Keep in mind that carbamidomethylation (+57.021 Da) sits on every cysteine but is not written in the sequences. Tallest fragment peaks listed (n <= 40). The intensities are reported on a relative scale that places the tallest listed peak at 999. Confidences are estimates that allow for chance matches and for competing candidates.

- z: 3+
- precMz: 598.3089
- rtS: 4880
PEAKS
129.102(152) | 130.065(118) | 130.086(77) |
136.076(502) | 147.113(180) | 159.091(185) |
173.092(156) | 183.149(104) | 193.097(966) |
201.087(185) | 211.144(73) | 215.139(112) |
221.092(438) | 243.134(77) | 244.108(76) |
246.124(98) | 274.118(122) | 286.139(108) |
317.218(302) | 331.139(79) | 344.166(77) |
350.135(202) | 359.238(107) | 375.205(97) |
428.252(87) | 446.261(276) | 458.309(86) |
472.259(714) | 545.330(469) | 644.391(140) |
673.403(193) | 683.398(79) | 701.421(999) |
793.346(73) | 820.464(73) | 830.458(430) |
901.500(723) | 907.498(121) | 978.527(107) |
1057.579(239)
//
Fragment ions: y1 = 147.11; y3 = 317.22; y4 = 446.26; y5 = 545.33; y6 = 644.39; y7 = 701.42; y8 = 830.46; y9 = 901.50; y11 = 1057.58; b2 = 221.09; b3 = 350.14; b7 = 793.35; y1-H2O = 129.10; y1-NH3 = 130.09; y4-H2O = 428.25; a2 = 193.10; internal AE-CO = 173.09; internal AE = 201.09; internal EL-CO = 215.14; internal EL = 243.13; internal WG = 244.11; internal SW-CO = 246.12; internal SW = 274.12; internal EGV = 286.14; internal SWG = 331.14; immonium Y = 136.08; immonium W = 159.09
Sequence: GYELSWGVAEGVVEGIK (confidence 99%)
Molecular formula: C82H125N19O26; Calculated monoisotopic mass: 1791.9043 Da; Share of listed intensity explained: 79%; Bonds covered: 12 of 16; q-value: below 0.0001; From protein: FAD dependent oxidoreductase domain-containing protein (SMACR_02862, A0A8S8ZS38); Location: 361-377; Protein's organism: Sordaria macrospora

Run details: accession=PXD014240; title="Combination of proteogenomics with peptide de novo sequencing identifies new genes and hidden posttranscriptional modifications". This sample is of Sordaria macrospora origin. Experimental condition: strain: R19027 (wild type); genotype: wild type; genome: PRJNA391581; material: mycelium; time: 7 days; medium: BMM liquid medium; method: trypsin digestion, pH 8. The digesting enzyme was trypsin.